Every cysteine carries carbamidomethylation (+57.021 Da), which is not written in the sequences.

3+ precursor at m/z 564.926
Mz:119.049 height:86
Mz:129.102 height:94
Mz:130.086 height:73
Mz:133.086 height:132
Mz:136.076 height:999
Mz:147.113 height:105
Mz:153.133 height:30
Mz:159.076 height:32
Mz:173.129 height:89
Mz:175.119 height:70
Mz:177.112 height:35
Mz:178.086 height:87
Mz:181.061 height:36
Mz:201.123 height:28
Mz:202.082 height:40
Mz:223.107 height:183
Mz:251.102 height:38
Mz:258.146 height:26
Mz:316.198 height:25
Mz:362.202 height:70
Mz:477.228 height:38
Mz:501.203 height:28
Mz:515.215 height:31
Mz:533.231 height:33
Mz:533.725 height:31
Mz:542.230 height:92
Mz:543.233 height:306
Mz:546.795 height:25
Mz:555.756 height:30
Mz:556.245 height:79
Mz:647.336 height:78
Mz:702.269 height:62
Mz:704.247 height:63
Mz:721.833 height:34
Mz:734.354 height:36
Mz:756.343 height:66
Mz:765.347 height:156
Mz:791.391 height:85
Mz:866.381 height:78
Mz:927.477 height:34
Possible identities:
1. YSNSEVVTGSGLDSQK with a sodium ion in place of a proton (+21.982 Da) (unlocalised) (90%)
Protein: Cytoplasmic FMR1-interacting protein 2 (Cyfip2, Q5SQX6)
Location: 366-381
Species: Mus musculus
Measured neutral mass: 1691.756 Da
Annotation: [(147.11, "y1"), (362.20, "y3"), (477.23, "y4"), (647.34, "y6"), (734.35, "y7"), (791.39, "y8"), (721.83, "y14(2+)"), (765.35, "y15(2+)"), (251.10, "b2"), (702.27, "b6"), (129.10, "y1-H2O"), (130.09, "y1-NH3"), (258.15, "y2-NH3"), (756.34, "y15-H2O(2+)"), (223.11, "a2"), (159.08, "int(TG)"), (173.13, "int(VT-CO)"), (201.12, "int(VT)"), (202.08, "int(SN)"), (136.08, "imm Y")]

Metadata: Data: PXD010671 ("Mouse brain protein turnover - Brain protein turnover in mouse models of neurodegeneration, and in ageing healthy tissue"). Sample source (organism): Mus musculus. Sample details: medium: heavy lysine (13C6-lysine) diet. Peptides were produced with trypsin as the protease. Precursors were fragmented using HCD; instrument: Q Exactive.